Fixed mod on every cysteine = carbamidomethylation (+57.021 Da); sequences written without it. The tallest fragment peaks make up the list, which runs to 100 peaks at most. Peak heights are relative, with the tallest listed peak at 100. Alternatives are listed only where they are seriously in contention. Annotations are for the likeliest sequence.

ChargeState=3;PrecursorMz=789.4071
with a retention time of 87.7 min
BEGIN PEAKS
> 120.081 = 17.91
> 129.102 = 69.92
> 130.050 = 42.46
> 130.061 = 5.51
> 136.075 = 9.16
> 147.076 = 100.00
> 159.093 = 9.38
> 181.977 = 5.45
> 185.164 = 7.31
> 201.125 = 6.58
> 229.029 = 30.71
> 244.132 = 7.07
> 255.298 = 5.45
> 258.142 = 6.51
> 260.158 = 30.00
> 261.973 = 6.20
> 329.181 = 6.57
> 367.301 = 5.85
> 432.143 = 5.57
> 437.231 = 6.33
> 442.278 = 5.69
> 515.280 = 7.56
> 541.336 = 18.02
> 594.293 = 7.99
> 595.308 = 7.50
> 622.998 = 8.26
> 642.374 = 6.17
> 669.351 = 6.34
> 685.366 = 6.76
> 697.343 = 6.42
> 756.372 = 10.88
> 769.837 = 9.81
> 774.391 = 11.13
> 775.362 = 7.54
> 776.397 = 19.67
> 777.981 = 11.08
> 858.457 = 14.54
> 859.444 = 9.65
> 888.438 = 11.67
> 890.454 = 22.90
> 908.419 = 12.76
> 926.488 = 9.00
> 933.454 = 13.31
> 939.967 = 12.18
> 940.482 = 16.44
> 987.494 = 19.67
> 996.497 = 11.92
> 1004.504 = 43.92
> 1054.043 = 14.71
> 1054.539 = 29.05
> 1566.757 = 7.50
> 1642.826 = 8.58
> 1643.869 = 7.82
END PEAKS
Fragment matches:
ion	m/z
y1 +Q	147.076
y2 +L	260.158
b2 +KE	258.142
b3 +A	329.181
b5 +IV	541.336
b6 +T	642.374
b8 +SE	858.457
b9 +E	987.494
b15	1642.826
b16++ +H	890.454
b17++ +V	939.967
b18++ +E	1004.504
b19++ +V	1054.043
y1-NH3	130.050
internal VT	201.125
b19++ isotope	1054.539
Top candidate: KEAIVTSEELGQDLEHVEVLQ (almost certain)
Mods: none; Molecular formula: C102H168N26O38; Monoisotopic mass: 2365.2013 Da; Mass error: -0.8 ppm; Backbone bonds with an ion: 12 of 20; Protein match: Spectrin alpha chain, non-erythrocytic 1 (SPTAN1, Q13813); Neutral mass: 2365.199 Da

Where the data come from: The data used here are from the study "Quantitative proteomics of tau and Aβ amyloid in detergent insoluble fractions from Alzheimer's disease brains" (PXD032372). The specimen is from Homo sapiens. Recorded for this sample: material: frontal cortex; clinical group: Alzheimer's disease. Enzyme used for proteolysis: Lys-N. Fragment spectra were generated by HCD and measured on Orbitrap Eclipse.